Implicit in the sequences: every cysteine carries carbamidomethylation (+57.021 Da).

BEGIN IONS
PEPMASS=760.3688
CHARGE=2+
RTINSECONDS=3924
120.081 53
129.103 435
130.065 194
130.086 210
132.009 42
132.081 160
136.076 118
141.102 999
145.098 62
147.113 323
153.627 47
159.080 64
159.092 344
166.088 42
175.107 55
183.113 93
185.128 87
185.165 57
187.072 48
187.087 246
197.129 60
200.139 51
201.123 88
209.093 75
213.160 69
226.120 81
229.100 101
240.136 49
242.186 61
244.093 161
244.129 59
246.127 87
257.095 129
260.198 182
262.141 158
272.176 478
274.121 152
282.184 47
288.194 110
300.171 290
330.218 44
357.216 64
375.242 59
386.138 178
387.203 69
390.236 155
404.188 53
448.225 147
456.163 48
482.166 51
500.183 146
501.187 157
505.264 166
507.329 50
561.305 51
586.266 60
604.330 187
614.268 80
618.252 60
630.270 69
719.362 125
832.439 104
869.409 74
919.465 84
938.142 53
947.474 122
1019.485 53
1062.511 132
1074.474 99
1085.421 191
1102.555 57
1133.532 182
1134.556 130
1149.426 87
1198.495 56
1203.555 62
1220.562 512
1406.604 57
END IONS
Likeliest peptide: IWSADDLDVDKN(deam)K (near certain, 99%)
Error: +1.9 ppm; Intensity explained: 40%; Observed mass: 1518.723 Da
Identified fragments: 147.11 is y1 +K | 262.14 is y2 +N(deam) | 390.24 is y3 +K | 505.26 is y4 +D | 604.33 is y5 +V | 719.36 is y6 +D | 832.44 is y7 +L | 947.47 is y8 +D | 1062.51 is y9 +D | 1133.53 is y10 +A | 1220.56 is y11 +S | 300.17 is b2 +IW | 387.20 is b3 +S | 129.10 is y1-H2O | 130.09 is y1-NH3 | 244.13 is y2-H2O | 1203.56 is y11-NH3 | 272.18 is a2 | 159.09 is imm. W

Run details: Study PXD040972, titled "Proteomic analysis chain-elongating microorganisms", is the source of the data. Digested with trypsin. Spectra from Q Exactive, fragmentation method HCD.